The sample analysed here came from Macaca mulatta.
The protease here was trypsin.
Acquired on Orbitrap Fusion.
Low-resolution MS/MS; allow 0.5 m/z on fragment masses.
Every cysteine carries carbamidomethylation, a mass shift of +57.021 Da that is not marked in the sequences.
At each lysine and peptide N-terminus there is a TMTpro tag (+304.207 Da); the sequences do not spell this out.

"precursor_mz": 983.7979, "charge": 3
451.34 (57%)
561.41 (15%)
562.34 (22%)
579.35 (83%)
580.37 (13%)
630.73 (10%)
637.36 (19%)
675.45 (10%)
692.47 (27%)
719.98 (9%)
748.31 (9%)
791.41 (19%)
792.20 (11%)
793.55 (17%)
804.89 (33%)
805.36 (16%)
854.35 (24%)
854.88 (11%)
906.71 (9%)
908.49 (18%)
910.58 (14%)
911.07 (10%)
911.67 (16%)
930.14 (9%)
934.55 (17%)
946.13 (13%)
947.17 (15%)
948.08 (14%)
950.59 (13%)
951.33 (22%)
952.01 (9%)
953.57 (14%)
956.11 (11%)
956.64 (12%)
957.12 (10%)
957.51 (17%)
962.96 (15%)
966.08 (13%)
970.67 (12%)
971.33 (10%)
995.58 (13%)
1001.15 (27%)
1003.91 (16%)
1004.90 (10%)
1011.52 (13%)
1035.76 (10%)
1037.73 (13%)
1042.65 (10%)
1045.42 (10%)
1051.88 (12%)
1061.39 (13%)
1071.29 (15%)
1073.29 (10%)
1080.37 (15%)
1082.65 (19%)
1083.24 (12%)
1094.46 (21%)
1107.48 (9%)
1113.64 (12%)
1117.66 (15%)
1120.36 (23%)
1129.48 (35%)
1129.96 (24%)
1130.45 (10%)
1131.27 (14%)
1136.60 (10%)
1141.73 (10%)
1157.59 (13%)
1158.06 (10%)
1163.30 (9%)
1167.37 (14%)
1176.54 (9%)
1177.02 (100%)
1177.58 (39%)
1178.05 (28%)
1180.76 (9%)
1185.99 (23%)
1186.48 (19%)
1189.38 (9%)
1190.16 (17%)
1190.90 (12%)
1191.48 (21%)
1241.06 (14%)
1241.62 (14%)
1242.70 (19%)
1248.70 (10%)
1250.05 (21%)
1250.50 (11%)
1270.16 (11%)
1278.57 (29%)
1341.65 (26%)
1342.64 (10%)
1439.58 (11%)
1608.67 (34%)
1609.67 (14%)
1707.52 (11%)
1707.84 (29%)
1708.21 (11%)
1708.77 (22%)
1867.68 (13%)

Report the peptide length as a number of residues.
Residues: 20.

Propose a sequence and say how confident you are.
* GFQCCSSFCGIVCSSDTLQK (almost certain)

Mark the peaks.
y1 +K = 451.34, y2 +Q = 579.35, y3 +L = 692.47, y4 +T = 793.55, y5 +D = 908.49, y6 +S = 995.58, y7 +S = 1082.65, y8 +C = 1242.70, y9 +V = 1341.65, y14^2 = 953.57, b3 +GFQ = 637.36, b5 +CC = 957.51, b8 +SSF = 1278.57, b10^2 +CG = 748.31, b11 +I = 1608.67, b11^2 = 804.89, b12 +V = 1707.84, b12^2 = 854.35, b13^2 +C = 934.55, b17^2 = 1129.48, b18^2 +L = 1185.99, b19^2 +Q = 1250.05, y2-H2O = 561.41, y2-NH3 = 562.34, y3-NH3 = 675.45, b18-H2O^2 = 1177.02, b19-H2O^2 = 1241.06, y2 iso1 = 580.37, y9 iso1 = 1342.64, b11 iso1 = 1609.67

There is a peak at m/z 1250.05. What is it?
m/z 1250.05 corresponds to b19^2, i.e. the first 19 residues (GFQCCSSFCGIVCSSDTLQ), charge 2+.